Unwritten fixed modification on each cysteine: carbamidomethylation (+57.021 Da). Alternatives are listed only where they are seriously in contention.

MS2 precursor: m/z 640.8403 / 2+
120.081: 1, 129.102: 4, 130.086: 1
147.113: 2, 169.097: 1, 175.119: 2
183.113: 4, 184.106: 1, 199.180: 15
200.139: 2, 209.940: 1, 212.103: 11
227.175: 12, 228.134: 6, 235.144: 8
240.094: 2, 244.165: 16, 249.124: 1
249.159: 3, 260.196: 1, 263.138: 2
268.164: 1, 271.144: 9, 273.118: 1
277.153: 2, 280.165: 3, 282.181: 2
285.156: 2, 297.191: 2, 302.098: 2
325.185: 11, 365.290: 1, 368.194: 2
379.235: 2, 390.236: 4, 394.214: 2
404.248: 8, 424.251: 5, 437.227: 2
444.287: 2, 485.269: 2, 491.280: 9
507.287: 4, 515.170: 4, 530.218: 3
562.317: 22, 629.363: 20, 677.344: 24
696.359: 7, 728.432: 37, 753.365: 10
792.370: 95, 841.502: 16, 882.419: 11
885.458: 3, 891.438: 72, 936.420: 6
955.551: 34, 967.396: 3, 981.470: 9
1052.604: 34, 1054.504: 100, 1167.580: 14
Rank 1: LLYVDDASGSIK 0.99
Mods: none
Error: +0.1 ppm
Matched intensity: 58%
Bonds covered: 10 of 11
From protein: protein disulfide-isomerase (CHLRE_07g328150v5, A8IHI1)
Organism: Chlamydomonas reinhardtii
Observed mass: 1279.666 Da
Order not fixed by the main ion series: G9-S10
Identified fragments:
  129.102 y1-H2O
  130.086 y1-NH3
  147.113 y1
  199.180 a2
  227.175 b2
  235.144 int YV-CO
  249.159 int LY-CO
  260.196 y2
  263.138 int YV
  277.153 int LY
  302.098 int DDA
  390.236 b3
  404.248 y4
  491.280 y5
  562.317 y6
  677.344 y7
  792.370 y8
  891.438 y9
  1054.504 y10
  1167.580 y11
Further peaks fit a co-eluting peptide: LNPNIVGQSIPK (2+), giving b2 228.134, y2 244.165, b3 325.185, y6 629.363, y7 728.432, y9 955.551, y10 1052.604

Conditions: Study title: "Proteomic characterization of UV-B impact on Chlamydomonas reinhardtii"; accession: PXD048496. Organism of origin: Chlamydomonas reinhardtii. Cells disrupted with glass beads; membrane-enriched pellet solubilized in SDS/Laemmli, stacked in NuPAGE gel, in-gel trypsin digestion; nanoLC-MS/MS on a C18 column with 120-min gradient, Q Exactive HF, label-free. Conditions of this sample: material: cells, membrane-enriched pellet; treatment: control (UV-B blocked); time: 16 h; medium: High Salt Medium. Peptides were produced with trypsin as the protease. Spectra were acquired on Q Exactive HF.